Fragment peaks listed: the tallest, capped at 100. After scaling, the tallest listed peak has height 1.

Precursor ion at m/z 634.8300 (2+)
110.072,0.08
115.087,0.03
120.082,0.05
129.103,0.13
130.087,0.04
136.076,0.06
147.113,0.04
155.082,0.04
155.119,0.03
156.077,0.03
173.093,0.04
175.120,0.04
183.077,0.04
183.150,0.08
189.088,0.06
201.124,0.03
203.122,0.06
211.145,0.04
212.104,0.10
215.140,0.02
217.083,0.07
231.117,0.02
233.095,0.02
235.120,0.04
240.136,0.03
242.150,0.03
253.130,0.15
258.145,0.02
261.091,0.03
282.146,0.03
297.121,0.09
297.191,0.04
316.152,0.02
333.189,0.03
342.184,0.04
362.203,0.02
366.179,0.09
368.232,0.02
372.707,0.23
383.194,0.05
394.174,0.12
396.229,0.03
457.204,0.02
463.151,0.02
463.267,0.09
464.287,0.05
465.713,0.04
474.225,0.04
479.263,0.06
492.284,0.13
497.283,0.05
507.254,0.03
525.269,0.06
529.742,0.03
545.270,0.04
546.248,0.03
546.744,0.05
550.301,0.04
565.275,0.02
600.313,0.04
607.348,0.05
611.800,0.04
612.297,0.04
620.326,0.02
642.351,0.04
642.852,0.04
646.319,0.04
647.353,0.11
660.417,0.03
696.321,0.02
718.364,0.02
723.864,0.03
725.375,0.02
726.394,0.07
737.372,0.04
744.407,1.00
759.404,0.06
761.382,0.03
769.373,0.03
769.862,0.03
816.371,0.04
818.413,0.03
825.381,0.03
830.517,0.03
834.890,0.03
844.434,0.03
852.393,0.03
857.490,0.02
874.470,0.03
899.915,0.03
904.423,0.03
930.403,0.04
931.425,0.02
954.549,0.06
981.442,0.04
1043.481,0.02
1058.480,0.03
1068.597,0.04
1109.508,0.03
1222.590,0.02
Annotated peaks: 156.08 y1; 253.13 y2; 463.27 y4; 550.30 y5; 647.35 y6; 744.41 y7; 372.71 y7 2+; 857.49 y8; 954.55 y9; 1068.60 y11; 525.27 b6; 235.12 y2-H2O; 726.39 y7-H2O; 497.28 y10-H2O 2+; 183.08 b2-H2O; 297.12 b4-H2O; 394.17 b5-H2O; 507.25 b6-H2O; 173.09 a2; 155.08 internal GP; 183.15 internal PL-CO; 211.15 internal PL; 212.10 internal GGP; 282.15 internal PPS; 492.28 internal PLPPS; 110.07 Imm-H
ID: EAGGPLPPSPLPH
Reliability: 0.90
Chemical formula: C58H89N15O17 | Calculated monoisotopic mass: 1267.6561 Da | Error: -8.4 ppm | Share of listed intensity explained: 51% | Protein's organism: Homo sapiens | Stretches of unproven order: E1-A2, P10-L11

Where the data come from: Species sampled: Homo sapiens. The experiment used HCD for fragmentation.